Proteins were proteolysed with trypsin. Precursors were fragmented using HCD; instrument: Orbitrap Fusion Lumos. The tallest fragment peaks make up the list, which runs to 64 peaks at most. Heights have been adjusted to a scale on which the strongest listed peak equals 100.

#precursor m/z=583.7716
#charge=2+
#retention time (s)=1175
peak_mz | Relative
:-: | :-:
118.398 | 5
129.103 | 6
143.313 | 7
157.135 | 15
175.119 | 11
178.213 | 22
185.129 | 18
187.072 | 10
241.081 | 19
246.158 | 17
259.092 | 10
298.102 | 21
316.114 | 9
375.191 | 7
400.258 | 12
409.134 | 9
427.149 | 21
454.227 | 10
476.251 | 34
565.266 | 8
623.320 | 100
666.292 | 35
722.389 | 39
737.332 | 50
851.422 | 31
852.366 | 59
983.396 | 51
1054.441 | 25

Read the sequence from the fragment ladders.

Converting the precursor at m/z 583.7716 (2+) to neutral mass gives 1165.529 Da.

y series, C-terminal residue first, counted from water plus a proton (19.018):
y1 175.119: +156.101 = R
y2 246.158: +71.039 = A
y3 375.191: +129.033 = E
y4 476.251: +101.060 = T
y5 623.320: +147.069 = F
y6 722.389: +99.069 = V
y7 851.422: +129.033 = E
Delta mass, final y ion to intact peptide (MH+): 315.11 = a gap, perhaps E + W

In the b series, reading runs from the N-terminus and begins at a proton (1.007):
b ion 187.072: +186.065 = a gap, perhaps W, or A + D, or E + G
b ion 316.114: +129.042 = E

Combined: <186.065>EEVFTEAR. These steps give only the mass of each gap.

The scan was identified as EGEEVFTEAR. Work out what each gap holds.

EG weighs 186.064, for the gap of 186.065.
Peptide mass: 1165.525 Da (calculated).

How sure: high, 99%
Annotation:
- y(1), 175.119
- y(2), 246.158
- y(3), 375.191
- y(4), 476.251
- y(5), 623.320
- y(6), 722.389
- y(7), 851.422
- b(2), 187.072
- b(3), 316.114
- b(3)-18, 298.102
- b(4)-18, 427.149
- int(EE-18), 241.081
- int(EE), 259.092